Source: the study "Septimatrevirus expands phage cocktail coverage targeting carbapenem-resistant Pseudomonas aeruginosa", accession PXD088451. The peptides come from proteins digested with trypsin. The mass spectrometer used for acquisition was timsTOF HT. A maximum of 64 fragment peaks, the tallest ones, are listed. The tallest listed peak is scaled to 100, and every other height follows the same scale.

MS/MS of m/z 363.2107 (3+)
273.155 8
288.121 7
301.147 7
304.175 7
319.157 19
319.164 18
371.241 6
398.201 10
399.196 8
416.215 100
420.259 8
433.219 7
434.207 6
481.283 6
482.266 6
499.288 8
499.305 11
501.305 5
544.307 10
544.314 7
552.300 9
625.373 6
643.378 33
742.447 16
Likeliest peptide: FTPVVKPN[Deamidated]GK (0.90)
Monoisotopic mass: 1086.6073 Da
Precursor error: +2.7 ppm
Peak labels: 319.164 [y3] | 398.201 [y4-H2O] | 416.215 [y4] | 544.307 [y5] | 544.314 [b5] | 643.378 [y6] | 742.447 [y7]